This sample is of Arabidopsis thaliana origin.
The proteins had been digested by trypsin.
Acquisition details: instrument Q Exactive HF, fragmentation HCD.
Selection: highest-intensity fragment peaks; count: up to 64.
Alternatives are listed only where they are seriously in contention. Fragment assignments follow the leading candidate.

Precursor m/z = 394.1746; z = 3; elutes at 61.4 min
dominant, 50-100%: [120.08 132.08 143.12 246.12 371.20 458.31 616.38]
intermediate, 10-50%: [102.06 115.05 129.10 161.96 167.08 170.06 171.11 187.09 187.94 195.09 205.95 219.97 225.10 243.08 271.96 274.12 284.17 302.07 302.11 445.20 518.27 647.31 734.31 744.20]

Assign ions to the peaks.
284.17 [y_2 +HK] | 371.20 [y_3 +S] | 518.27 [y_4 +F] | 647.31 [y_5 +E] | 274.12 [b_2 +SW] | 129.10 [y_1-H2O] | 445.20 [y_7-H2O++] | 246.12 [a_2] | 102.06 [imm E] | 120.08 [imm F]

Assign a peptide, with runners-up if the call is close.
SWEMEFSHK, 99%

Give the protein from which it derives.
F9K20.18 protein (F9K20.18, Q9ZV96), residues 98 to 106; the same sequence is also encoded elsewhere (other genes: 1).

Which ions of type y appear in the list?
y2, y3, y4 and y5.

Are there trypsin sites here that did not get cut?
The peptide contains none.